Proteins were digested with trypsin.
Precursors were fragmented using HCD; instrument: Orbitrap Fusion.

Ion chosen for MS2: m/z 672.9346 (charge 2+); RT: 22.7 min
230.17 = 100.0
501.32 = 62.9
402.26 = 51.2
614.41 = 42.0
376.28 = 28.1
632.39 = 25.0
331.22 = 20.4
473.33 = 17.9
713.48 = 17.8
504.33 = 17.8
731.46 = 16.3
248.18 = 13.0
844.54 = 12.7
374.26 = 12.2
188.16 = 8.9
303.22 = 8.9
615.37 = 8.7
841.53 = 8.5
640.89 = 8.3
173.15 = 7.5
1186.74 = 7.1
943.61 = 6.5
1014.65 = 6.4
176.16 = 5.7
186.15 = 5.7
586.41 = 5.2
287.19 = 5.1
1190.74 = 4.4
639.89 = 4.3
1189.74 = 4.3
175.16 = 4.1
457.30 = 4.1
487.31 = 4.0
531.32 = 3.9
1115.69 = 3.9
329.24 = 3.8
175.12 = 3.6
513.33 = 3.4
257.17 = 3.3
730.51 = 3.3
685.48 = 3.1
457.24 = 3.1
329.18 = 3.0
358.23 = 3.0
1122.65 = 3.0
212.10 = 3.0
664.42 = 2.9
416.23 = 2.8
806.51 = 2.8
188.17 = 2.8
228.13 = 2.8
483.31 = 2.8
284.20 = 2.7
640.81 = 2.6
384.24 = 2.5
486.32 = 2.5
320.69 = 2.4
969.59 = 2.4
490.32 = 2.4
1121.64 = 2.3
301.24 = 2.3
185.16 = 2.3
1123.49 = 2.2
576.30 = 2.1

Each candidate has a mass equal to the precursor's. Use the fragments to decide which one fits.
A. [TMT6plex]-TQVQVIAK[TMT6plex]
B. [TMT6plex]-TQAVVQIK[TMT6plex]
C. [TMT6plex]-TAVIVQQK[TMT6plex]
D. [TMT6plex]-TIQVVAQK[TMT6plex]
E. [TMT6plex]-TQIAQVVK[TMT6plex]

Option: C; peptide: [TMT6plex]-TAVIVQQK[TMT6plex].

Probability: 99%
Labelled peaks:
- 228.13: internal VQ
- 230.17: whole tag
- 284.20: internal AVI
- 303.22: a1
- 331.22: b1
- 374.26: a2
- 376.28: y1
- 384.24: b2-18
- 402.26: b2
- 473.33: a3
- 483.31: b3-18
- 486.32: y2-18
- 487.31: y2-17
- 501.32: b3
- 504.33: y2
- 586.41: a4
- 614.41: b4
- 615.37: y3-17
- 632.39: y3
- 664.42: p-17^2
- 685.48: a5
- 713.48: b5
- 731.46: y4
- 841.53: b6
- 844.54: y5
- 943.61: y6
- 969.59: b7
- 1014.65: y7